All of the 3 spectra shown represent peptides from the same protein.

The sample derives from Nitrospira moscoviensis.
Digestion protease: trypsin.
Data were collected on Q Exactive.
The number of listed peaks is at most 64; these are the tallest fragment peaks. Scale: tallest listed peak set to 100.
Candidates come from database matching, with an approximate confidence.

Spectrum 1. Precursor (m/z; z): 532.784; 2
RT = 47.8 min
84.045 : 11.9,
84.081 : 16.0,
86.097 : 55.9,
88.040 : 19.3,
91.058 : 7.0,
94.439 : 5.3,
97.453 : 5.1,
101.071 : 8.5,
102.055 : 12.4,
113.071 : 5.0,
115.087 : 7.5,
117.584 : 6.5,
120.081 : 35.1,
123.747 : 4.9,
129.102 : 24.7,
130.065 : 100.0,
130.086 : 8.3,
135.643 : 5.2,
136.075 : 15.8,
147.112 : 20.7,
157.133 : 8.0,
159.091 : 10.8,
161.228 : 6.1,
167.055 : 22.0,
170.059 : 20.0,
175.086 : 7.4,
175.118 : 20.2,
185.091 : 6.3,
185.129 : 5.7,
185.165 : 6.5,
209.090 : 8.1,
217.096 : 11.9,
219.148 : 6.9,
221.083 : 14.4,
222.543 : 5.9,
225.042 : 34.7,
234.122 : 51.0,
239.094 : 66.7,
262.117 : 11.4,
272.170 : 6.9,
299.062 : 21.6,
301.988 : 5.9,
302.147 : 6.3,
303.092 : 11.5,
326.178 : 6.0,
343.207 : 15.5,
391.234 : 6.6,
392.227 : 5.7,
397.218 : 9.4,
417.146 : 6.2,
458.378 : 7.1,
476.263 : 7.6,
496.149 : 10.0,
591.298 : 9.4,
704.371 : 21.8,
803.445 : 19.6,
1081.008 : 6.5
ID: NFVLDETVK (confident, 99%)
Marked peaks:
| m/z | ion |
|---|---|
| 84.045 | imm(E-H2O) |
| 84.081 | imm(K-NH3) |
| 86.097 | imm(L/I) |
| 88.040 | imm(D) |
| 102.055 | imm(E) |
| 120.081 | imm(F) |
| 129.102 | y1-H2O |
| 130.086 | y1-NH3 |
| 147.112 | y1 |
| 234.122 | a2 |
| 262.117 | b2 |
| 476.263 | y4 |
| 591.298 | y5 |
| 704.371 | y6 |
| 803.445 | y7 |

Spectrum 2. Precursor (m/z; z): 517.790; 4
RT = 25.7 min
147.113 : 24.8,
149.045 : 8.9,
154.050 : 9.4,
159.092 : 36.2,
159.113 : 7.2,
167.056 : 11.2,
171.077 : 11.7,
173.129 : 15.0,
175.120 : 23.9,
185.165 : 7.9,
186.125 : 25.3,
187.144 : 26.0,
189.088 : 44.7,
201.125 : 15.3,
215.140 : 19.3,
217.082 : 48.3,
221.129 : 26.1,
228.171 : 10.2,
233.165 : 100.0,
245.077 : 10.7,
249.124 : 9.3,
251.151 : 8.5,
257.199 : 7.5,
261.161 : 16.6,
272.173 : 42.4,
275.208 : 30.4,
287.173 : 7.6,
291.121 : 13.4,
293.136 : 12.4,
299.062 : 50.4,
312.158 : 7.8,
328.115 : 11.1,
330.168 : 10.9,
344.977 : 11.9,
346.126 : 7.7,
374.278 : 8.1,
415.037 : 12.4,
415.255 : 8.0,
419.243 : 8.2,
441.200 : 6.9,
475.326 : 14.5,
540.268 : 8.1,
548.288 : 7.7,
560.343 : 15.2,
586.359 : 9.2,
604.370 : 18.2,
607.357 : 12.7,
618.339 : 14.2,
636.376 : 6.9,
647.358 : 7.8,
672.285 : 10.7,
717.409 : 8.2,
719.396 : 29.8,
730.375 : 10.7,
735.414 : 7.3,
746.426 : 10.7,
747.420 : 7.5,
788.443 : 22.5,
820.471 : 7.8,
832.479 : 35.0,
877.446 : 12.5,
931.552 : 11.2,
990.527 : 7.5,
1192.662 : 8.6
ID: FISELTGKNFVLDETVKK (confident, 99%)
Marked peaks:
| m/z | ion |
|---|---|
| 147.113 | y1 |
| 159.113 | y4+++ |
| 233.165 | a2 |
| 257.199 | y2-H2O |
| 261.161 | b2 |
| 275.208 | y2 |
| 287.173 | internal-TGK |
| 312.158 | internal-ISE-H2O |
| 328.115 | internal-DET-H2O |
| 330.168 | internal-ISE |
| 346.126 | internal-DET |
| 374.278 | y3 |
| 475.326 | y4 |
| 586.359 | y5-H2O |
| 604.370 | y5 |
| 719.396 | y6 |
| 730.375 | b7-H2O |
| 832.479 | y7 |
| 931.552 | y8 |
| 990.527 | b9 |
| 1192.662 | y10 |

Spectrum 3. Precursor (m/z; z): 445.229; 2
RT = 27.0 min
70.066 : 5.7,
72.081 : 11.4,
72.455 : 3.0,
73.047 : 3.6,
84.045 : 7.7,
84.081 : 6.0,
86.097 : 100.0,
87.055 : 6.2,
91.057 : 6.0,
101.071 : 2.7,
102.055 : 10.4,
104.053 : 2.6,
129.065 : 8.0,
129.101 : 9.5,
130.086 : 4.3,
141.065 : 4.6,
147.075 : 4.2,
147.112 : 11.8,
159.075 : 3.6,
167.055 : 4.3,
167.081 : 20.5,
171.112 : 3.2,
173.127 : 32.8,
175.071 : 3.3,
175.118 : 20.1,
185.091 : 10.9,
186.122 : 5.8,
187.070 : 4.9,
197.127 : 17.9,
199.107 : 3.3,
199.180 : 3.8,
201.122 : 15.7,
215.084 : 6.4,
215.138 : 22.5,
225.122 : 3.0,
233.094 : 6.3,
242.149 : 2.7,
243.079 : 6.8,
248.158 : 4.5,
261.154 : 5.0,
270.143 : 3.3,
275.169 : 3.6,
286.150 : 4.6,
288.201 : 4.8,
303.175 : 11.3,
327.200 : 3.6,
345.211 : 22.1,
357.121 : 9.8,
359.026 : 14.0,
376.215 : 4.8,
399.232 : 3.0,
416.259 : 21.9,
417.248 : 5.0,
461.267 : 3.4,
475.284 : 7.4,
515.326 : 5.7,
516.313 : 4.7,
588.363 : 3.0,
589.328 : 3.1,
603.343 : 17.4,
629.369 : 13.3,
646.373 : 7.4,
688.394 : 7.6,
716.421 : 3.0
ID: EMNVLQR (confident, 98%)
Marked peaks:
| m/z | ion |
|---|---|
| 72.081 | imm(V) |
| 84.045 | imm(E-H2O) |
| 86.097 | imm(L/I) |
| 87.055 | imm(N) |
| 101.071 | imm(Q) |
| 102.055 | a1 |
| 104.053 | imm(M) |
| 175.118 | y1 |
| 233.094 | a2 |
| 243.079 | b2-H2O |
| 286.150 | y2-NH3 |
| 303.175 | y2 |
| 327.200 | internal-NVL |
| 357.121 | b3-H2O |
| 399.232 | y3-NH3 |
| 416.259 | y3 |
| 515.326 | y4 |
| 629.369 | y5 |
Probably co-isolated: ADLIVTGAK/2 at m/z 444.26, with y1 147.112, b2 187.070, y3 275.169, y4 376.215, y5 475.284, y6 588.363

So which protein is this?
Putative general secretion pathway protein D (NITMOv2_4575, A0A0K2GJ26).

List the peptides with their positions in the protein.
FISELTGKNFVLDETVKK (103-120), NFVLDETVK (111-119), EMNVLQR (525-531).

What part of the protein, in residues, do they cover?
4%, that is 25 of 567 residues.